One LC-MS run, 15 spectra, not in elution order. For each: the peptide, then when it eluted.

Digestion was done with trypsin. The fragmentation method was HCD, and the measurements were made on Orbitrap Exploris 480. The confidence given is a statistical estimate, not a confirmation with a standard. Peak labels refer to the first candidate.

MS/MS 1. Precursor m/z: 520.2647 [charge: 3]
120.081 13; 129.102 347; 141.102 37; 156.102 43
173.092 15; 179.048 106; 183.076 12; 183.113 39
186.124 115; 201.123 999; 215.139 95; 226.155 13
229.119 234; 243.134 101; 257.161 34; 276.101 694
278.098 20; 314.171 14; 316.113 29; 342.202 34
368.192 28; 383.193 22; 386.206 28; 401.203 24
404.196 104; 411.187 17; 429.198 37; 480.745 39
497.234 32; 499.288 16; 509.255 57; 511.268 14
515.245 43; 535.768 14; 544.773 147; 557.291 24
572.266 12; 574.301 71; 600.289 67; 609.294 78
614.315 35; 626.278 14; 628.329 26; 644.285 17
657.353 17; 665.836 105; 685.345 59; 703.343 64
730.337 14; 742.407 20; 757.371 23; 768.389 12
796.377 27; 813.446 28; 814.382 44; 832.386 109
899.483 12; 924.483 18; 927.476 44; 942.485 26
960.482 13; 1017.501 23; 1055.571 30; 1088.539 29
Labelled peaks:
179.048 y1 +C[Carbamidomethyl]
276.101 y2 +P
404.196 y3 +K
574.301 y5 +GI
703.343 y6 +E
832.386 y7 +E
960.482 y8 +K
480.745 y8++
1017.501 y9 +G
509.255 y9++
1088.539 y10 +A
544.773 y10++
609.294 y11++ +E
665.836 y12++ +L
229.119 b2 +DI
342.202 b3 +L
814.382 y7-H2O
535.768 y10-H2O++
600.289 y11-H2O++
201.123 a2
186.124 int GK
215.139 int LE-CO
226.155 int KP
243.134 int LE
257.161 int AGK
314.171 int LEA
316.113 int EEG
386.206 int EAGK
429.198 int EEGI
What it could be:
1) DILEAGKEEGIKPC[Carbamidomethyl] [near certain]
RT (min): 51.7

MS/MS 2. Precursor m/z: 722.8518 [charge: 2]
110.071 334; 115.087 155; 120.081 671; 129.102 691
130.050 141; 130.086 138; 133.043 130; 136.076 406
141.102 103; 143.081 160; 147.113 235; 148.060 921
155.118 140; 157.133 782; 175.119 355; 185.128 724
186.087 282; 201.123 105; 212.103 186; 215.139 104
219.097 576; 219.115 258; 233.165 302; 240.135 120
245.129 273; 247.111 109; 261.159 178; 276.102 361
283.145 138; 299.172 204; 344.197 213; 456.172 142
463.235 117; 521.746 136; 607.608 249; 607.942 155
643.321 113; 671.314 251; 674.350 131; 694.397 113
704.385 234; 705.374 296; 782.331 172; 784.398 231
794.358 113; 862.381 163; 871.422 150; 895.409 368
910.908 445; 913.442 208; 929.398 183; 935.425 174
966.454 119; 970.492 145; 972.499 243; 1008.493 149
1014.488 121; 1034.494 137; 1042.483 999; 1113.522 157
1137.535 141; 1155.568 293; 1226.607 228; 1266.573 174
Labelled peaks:
148.060 y1 +E
219.097 y2 +A
261.159 b2 +IF
671.314 b6
784.398 b7 +I
913.442 b8 +E
1042.483 b9 +E
521.746 b9++
1155.568 b10 +I
1226.607 b11 +A
130.050 y1-H2O
233.165 a2
643.321 a6
1014.488 a9
110.071 imm. H
120.081 imm. F
What it could be:
1) IFGESHIEEIAAE [near certain]
RT (min): 58.4

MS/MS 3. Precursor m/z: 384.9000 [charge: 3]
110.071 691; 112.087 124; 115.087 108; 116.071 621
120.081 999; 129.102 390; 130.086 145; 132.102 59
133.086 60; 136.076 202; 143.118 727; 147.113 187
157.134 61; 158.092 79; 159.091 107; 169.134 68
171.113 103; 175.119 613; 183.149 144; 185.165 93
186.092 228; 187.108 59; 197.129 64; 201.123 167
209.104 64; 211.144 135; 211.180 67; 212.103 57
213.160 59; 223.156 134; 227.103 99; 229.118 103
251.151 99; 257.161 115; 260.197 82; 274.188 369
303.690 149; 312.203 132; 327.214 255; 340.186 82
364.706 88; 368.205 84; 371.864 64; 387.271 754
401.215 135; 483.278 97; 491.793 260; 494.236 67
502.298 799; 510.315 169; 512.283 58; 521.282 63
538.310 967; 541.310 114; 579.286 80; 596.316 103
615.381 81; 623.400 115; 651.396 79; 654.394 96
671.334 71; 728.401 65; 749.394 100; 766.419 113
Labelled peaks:
175.119 y1 +R
274.188 y2 +V
387.271 y3 +L
502.298 y4 +D
615.381 y5 +L
491.793 y8++ +RPN
171.113 b2 +GI
327.214 b3 +R
538.310 b5 +PN
651.396 b6 +L
766.419 b7 +D
158.092 y1-NH3
257.161 y2-NH3
483.278 y8-NH3++
521.282 b5-NH3
749.394 b7-NH3
143.118 a2
510.315 a5
623.400 a6
185.165 int LV-CO
201.123 int LD-CO
212.103 int PN
213.160 int LV
229.118 int LD
368.205 int RPN
112.087 imm. R-NH3
What it could be:
1) GIRPNLDLVR [near certain]
RT (min): 53.3

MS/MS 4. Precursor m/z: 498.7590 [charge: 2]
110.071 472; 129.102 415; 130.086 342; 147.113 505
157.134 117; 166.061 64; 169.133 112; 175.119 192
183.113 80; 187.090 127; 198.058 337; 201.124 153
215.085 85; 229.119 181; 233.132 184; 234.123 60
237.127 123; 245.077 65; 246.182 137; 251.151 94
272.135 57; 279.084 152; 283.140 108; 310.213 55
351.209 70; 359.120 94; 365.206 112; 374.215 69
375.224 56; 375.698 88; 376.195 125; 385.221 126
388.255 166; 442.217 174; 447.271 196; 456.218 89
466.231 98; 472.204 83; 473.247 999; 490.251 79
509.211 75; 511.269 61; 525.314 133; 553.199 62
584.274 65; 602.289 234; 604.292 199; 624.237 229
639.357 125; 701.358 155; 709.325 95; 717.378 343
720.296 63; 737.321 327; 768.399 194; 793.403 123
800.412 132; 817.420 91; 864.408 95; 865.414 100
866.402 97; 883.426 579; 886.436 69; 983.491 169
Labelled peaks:
147.113 y1 +K
388.255 y4 +GAI
525.314 y5 +H
639.357 y6 +N
768.399 y7 +E
883.426 y8 +D
442.217 y8++
229.119 b2 +ID
472.204 b4 +EN
737.321 b7 +HGA
129.102 y1-H2O
130.086 y1-NH3
375.698 y7-H2O++
865.414 y8-H2O
866.402 y8-NH3
720.296 b7-NH3
201.124 a2
709.325 a7
359.120 int DEN
110.071 imm. H
What it could be:
1) IDENHGAIK [near certain]
RT (min): 43.6

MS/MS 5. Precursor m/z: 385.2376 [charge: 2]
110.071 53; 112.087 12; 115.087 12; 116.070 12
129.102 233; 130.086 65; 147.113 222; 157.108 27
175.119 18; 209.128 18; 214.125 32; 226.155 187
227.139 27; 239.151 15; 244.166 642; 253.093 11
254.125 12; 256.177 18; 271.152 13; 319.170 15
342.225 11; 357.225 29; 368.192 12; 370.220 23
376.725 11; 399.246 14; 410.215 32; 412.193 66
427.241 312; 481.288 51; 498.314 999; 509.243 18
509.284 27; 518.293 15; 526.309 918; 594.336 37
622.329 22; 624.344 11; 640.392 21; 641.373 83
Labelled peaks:
147.113 y1 +K
244.166 y2 +P
271.152 b2 +RN
370.220 b3 +V
427.241 b4 +G
214.125 b4++
526.309 b5 +V
129.102 y1-H2O
130.086 y1-NH3
226.155 y2-H2O
227.139 y2-NH3
254.125 b2-NH3
410.215 b4-NH3
509.284 b5-NH3
342.225 a3
399.246 a4
498.314 a5
376.725 p-NH3++
112.087 imm. R-NH3
What it could be:
1) RNVGVPK [near certain]
RT (min): 30.8

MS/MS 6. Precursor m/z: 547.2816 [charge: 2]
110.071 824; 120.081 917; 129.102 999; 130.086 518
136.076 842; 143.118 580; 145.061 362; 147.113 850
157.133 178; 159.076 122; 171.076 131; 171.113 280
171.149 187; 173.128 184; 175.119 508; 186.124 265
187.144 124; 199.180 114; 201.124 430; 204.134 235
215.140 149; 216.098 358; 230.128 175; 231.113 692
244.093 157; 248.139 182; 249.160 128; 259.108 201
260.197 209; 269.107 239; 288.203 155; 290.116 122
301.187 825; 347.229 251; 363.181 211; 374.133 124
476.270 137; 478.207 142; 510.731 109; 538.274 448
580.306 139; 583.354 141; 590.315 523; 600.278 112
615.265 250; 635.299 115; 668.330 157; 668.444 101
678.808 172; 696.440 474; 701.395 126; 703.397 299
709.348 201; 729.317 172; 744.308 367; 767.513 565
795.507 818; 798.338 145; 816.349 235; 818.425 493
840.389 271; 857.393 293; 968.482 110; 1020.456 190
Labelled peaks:
147.113 y1 +K
260.197 y2 +I
347.229 y3 +S
476.270 y4 +E
590.315 y5 +N
703.397 y6 +L
818.425 y7 +D
129.102 y1-H2O
130.086 y1-NH3
230.128 y4-NH3++
259.108 b2-NH3
374.133 b3-NH3
600.278 b5-H2O
729.317 b6-H2O
816.349 b7-H2O
248.139 a2
538.274 p-H2O++
120.081 imm. F
What it could be:
1) QFDLNESIK [near certain]
RT (min): 54.1

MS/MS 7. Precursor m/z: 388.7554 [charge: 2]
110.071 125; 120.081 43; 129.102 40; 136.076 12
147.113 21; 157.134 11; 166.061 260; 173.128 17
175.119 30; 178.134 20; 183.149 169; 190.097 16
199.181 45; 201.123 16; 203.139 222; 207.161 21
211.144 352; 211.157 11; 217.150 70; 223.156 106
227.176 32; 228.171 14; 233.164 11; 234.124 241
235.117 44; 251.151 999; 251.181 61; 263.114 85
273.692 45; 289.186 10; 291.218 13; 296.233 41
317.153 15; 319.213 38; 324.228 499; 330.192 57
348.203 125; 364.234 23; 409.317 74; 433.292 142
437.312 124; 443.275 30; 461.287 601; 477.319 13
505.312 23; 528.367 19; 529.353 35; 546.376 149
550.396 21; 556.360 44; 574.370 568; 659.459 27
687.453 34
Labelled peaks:
203.139 y2 +LA
235.117 b2 +HP
348.203 b3 +L
461.287 b4 +L
574.370 b5 +I
687.453 b6 +L
330.192 b3-H2O
443.275 b4-H2O
556.360 b5-H2O
433.292 a4
546.376 a5
659.459 a6
324.228 int PLL
437.312 int PLLI
550.396 int PLLIL
110.071 imm. H
What it could be:
1) HPLLILA [very likely]
RT (min): 60.1

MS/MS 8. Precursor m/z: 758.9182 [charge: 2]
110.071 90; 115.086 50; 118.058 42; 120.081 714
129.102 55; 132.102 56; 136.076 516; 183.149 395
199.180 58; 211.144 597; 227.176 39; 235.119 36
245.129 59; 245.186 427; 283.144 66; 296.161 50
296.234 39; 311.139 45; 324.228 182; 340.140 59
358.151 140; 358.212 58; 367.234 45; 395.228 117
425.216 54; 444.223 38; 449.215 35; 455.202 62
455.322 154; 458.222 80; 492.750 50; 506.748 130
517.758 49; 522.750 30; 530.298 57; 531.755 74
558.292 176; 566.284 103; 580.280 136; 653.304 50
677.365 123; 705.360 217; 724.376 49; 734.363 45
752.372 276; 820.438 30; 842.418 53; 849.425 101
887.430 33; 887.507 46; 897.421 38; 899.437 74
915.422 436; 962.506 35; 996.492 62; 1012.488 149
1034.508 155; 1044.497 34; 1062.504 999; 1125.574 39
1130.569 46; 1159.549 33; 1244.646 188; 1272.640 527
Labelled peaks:
132.102 y1 +I
245.186 y2 +I
455.322 y4 +PL
358.151 b3 +GYH
455.202 b4 +P
653.304 b6 +PT
752.372 b7 +V
458.222 b8++ +Y
1062.504 b9 +F
531.755 b9++
1159.549 b10 +P
580.280 b10++
1272.640 b11 +L
227.176 y2-H2O
340.140 b3-H2O
734.363 b7-H2O
897.421 b8-H2O
449.215 b8-H2O++
1044.497 b9-H2O
522.750 b9-H2O++
724.376 a7
1034.508 a9
1244.646 a11
183.149 int PL-CO
211.144 int PL
235.119 int HP
245.129 int FP
283.144 int YF-CO
296.161 int PPT
311.139 int YF
324.228 int PLI
358.212 int FPL
395.228 int PPTV
558.292 int PPTVY
705.360 int PPTVYF
110.071 imm. H
120.081 imm. F
136.076 imm. Y
What it could be:
1) GYHPPTVYFPLII [very likely]
RT (min): 76.5

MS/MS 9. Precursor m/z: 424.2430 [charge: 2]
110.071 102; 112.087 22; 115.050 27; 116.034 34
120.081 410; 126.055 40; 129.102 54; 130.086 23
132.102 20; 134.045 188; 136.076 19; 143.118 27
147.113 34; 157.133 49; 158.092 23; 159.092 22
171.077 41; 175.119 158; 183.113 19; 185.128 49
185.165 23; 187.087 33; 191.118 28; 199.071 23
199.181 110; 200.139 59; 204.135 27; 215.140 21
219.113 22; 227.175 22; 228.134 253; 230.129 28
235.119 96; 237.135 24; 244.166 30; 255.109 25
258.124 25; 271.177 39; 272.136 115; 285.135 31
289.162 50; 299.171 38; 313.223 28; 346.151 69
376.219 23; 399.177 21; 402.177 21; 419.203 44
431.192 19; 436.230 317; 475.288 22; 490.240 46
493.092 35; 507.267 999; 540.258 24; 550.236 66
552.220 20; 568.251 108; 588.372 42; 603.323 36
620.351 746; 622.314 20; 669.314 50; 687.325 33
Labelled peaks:
175.119 y1 +R
289.162 y2 +N
436.230 y3 +F
507.267 y4 +A
620.351 y5 +I
115.050 b2 +GG
228.134 b3 +I
158.092 y1-NH3
272.136 y2-NH3
419.203 y3-NH3
490.240 y4-NH3
603.323 y5-NH3
200.139 a3
157.133 int IA-CO
185.128 int IA
191.118 int AF-CO
199.181 int II-CO
219.113 int AF
227.175 int II
112.087 imm. R-NH3
120.081 imm. F
What it could be:
1) GGIIAFNR [near certain]
RT (min): 53.9

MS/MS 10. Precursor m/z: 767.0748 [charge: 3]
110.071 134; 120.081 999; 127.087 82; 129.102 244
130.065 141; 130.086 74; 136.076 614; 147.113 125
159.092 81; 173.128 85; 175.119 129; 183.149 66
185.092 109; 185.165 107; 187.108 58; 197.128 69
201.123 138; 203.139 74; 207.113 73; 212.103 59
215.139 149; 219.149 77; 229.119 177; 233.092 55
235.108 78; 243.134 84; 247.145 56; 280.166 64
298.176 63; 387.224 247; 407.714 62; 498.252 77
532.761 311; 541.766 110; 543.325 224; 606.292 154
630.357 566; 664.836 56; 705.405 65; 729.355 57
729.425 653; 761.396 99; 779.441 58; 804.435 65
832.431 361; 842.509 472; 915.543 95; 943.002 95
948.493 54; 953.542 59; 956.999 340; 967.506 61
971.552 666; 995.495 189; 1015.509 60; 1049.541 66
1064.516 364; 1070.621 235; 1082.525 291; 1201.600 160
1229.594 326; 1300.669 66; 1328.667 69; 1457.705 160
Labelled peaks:
203.139 y2 +LA
387.224 y4 +PS
543.325 y5 +R
630.357 y6 +S
729.425 y7 +V
842.509 y8 +I
971.552 y9 +E
1070.621 y10 +V
761.396 b7
832.431 b8 +A
995.495 b9 +Y
498.252 b9++
1082.525 b10 +S
541.766 b10++
1229.594 b11 +F
1328.667 b12 +V
664.836 b12++
1457.705 b13 +E
729.355 b13++
956.999 b17++
953.542 y9-H2O
407.714 b8-H2O++
1064.516 b10-H2O
532.761 b10-H2O++
606.292 b11-H2O++
948.493 b17-NH3++
804.435 a8
967.506 a9
1201.600 a11
1300.669 a12
173.128 int SL-CO
185.092 int PS
187.108 int VS
197.128 int PV
201.123 int SL
207.113 int AY-CO
215.139 int EI-CO
219.149 int FV-CO
229.119 int VE
235.108 int AY
243.134 int EI
247.145 int FV
280.166 int PSL-H2O
298.176 int PSL
120.081 imm. F
136.076 imm. Y
What it could be:
1) RPVYTGSAYSFVEIVSRPSLA [near certain]
RT (min): 68.0

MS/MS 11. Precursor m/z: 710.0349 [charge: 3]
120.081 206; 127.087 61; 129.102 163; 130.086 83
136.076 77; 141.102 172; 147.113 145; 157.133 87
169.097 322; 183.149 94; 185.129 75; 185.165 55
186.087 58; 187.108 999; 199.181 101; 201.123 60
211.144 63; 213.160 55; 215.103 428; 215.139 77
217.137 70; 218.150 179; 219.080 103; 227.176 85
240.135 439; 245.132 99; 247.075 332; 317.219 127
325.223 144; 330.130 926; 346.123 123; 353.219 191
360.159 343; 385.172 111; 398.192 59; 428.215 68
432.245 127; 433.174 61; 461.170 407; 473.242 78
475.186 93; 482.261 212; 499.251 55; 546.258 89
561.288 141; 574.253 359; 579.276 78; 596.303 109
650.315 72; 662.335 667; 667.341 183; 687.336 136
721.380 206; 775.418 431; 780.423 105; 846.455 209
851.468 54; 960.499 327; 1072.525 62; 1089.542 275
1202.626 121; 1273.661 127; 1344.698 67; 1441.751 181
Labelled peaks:
147.113 y1 +K
218.150 y2 +A
317.219 y3 +V
432.245 y4 +D
561.288 y5 +E
662.335 y6 +T
775.418 y7 +I
846.455 y8 +A
960.499 y9 +N
1089.542 y10 +E
1202.626 y11 +L
1273.661 y12 +A
1344.698 y13 +A
1441.751 y14 +P
721.380 y14++
215.103 b2 +DV
330.130 b3 +D
461.170 b4 +M
574.253 b5 +L
687.336 b6 +I
129.102 y1-H2O
130.086 y1-NH3
201.123 y2-NH3
187.108 a2
433.174 a4
546.258 a5
141.102 int PA-CO
157.133 int AL-CO
169.097 int PA
183.149 int IP-CO
185.129 int AL
186.087 int NA
199.181 int LI-CO
211.144 int IP
215.139 int IT
217.137 int ML-CO
219.080 int DM-CO
227.176 int LI
240.135 int PAA
245.132 int ML
247.075 int DM
346.123 int TED
353.219 int IPAA
360.159 int DML
428.215 int ALEN
473.242 int DMLI
482.261 int PAALE
596.303 int PAALEN
What it could be:
1) DVDMLIPAALENAITEDVAK [near certain]
RT (min): 78.7

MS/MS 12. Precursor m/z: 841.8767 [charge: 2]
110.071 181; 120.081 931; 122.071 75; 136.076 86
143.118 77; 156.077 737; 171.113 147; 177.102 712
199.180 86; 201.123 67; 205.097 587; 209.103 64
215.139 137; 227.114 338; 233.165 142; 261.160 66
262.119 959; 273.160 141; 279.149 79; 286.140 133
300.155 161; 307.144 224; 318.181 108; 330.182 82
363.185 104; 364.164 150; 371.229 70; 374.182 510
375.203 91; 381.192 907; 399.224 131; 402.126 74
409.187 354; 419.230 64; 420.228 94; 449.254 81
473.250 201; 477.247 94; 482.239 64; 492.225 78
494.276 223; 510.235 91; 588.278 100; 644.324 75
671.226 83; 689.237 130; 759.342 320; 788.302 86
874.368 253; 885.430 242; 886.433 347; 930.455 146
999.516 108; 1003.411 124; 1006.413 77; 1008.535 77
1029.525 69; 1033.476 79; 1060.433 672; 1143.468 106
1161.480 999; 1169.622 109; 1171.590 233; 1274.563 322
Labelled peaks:
156.077 y1 +H
227.114 y2 +A
374.182 y3 +F
473.250 y4 +V
588.278 y5 +D
759.342 y7 +GN
874.368 y8 +D
1003.411 y9 +E
1060.433 y10 +G
1161.480 y11 +T
1274.563 y12 +I
205.097 b2 +GF
262.119 b3 +G
409.187 b4 +F
209.103 y2-H2O
1143.468 y11-H2O
177.102 a2
381.192 a4
215.139 int IT
233.165 int FI-CO
261.160 int FI
318.181 int GFI
402.126 int DGND
419.230 int GFIT
110.071 imm. H
120.081 imm. F
What it could be:
1) GFGFITGEDGNDVFAH [near certain]
RT (min): 68.1

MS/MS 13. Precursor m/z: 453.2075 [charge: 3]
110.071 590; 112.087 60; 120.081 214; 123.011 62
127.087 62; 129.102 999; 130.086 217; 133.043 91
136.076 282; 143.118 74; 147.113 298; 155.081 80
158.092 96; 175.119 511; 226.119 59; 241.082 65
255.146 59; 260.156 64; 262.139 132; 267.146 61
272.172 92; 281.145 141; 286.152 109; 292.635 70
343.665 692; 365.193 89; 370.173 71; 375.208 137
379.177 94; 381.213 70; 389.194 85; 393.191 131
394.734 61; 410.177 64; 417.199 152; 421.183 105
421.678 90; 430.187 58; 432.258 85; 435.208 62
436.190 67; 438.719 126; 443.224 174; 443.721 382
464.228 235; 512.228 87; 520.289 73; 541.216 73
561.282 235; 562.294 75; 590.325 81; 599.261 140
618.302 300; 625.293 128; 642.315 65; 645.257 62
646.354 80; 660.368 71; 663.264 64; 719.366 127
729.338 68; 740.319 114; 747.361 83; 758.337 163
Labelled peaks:
175.119 y1 +R
393.191 y3 +MS
464.228 y4 +A
561.282 y5 +P
281.145 y5++
618.302 y6 +G
410.177 b4
541.216 b5 +M
740.319 b7 +AQ
158.092 y1-NH3
729.338 y7-NH3
226.119 int GPA
110.071 imm. H
112.087 imm. R-NH3
What it could be:
1) GTHNMAQGPAMSR [near certain]
RT (min): 36.0

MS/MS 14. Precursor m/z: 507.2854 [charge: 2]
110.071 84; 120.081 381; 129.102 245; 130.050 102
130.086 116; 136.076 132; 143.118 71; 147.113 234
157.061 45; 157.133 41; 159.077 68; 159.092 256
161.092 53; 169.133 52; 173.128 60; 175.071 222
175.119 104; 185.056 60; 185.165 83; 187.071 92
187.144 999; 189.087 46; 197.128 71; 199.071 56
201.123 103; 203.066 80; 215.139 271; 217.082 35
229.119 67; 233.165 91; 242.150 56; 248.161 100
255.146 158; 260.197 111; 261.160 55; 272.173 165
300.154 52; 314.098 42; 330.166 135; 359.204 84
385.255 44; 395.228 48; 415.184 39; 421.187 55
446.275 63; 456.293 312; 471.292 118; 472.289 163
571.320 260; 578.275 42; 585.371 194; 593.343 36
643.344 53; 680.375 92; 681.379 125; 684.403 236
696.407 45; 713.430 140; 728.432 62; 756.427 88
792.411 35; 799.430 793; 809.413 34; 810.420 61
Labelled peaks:
175.119 y1 +R
272.173 y2 +P
385.255 y3 +L
456.293 y4 +A
571.320 y5 +D
684.403 y6 +L
799.430 y7 +D
215.139 b2 +TL
330.166 b3 +D
255.146 y2-NH3
197.128 b2-H2O
187.144 a2
159.077 int DA-CO
187.071 int DA
201.123 int LD-CO
229.119 int LD
300.154 int LDA
415.184 int DLDA
What it could be:
1) TLDLDALPR [near certain]
RT (min): 59.8

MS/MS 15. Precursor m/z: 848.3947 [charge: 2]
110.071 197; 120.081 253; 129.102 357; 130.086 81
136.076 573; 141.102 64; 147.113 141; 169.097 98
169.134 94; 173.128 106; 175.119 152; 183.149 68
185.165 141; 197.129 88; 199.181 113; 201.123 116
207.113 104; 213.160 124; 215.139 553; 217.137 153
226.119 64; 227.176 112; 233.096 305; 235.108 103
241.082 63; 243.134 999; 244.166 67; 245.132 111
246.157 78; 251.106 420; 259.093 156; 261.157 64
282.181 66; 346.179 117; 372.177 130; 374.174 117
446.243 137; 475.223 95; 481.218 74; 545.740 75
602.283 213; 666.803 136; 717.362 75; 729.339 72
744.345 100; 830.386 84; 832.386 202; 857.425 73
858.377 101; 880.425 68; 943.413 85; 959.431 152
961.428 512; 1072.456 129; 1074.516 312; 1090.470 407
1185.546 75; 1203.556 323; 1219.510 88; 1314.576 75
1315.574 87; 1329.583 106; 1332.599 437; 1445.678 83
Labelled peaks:
251.106 y2 +MT
243.134 b2 +IE
374.174 b3 +M
475.223 b4 +T
717.362 b6 +NK
832.386 b7 +D
961.428 b8 +E
481.218 b8++
1074.516 b9 +L
1203.556 b10 +E
602.283 b10++
1332.599 b11 +E
666.803 b11++
1445.678 b12 +L
233.096 y2-H2O
943.413 b8-H2O
1185.546 b10-H2O
1315.574 b11-NH3
215.139 a2
346.179 a3
217.137 int LM-CO
241.082 int EE-H2O
245.132 int LM
259.093 int EE
372.177 int ELE
What it could be:
1) IEMTNKDELEELMT [near certain]
RT (min): 63.6